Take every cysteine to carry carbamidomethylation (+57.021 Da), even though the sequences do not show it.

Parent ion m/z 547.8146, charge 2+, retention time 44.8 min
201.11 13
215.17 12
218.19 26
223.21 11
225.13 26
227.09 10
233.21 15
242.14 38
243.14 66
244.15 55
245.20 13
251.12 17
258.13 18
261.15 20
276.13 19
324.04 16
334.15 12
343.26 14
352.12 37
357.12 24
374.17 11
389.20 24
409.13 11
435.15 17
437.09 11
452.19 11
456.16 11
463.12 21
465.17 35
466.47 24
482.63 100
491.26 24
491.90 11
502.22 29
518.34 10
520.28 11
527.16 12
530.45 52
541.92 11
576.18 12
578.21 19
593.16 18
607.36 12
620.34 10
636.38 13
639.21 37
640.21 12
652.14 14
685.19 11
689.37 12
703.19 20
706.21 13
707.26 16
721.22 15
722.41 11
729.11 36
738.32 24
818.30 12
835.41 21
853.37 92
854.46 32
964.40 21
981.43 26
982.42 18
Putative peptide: IQDVHLLEK
Probability correct: 0.99
Close rivals: none in contention
Molecular formula: C49H83N13O15
Matched intensity: 35%
Bond coverage: 7 of 8
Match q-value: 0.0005
Specificity: one end was not made by the enzyme
Fragment assignments: [(242.14, "b2"), (276.13, "y2"), (357.12, "b3"), (389.20, "y3"), (456.16, "b4"), (491.26, "y8++"), (502.22, "y4"), (576.18, "b5-NH3"), (593.16, "b5"), (639.21, "y5"), (640.21, "y5 13C"), (706.21, "b6"), (738.32, "y6"), (835.41, "y7-H2O"), (853.37, "y7"), (854.46, "y7 13C"), (964.40, "y8-NH3"), (981.43, "y8"), (982.42, "y8 13C")]

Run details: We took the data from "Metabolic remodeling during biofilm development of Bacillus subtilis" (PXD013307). Sample source (organism): Bacillus subtilis subsp. subtilis NCIB 3610 = ATCC 6051 = DSM 10. Recorded for this sample: strain: NCIB 3610; material: pellicle biofilm cells; time: 32 h. Proteins were cut into peptides with trypsin. Precursors were fragmented using HCD. Fragment masses are of low resolution, good to about 0.5 m/z.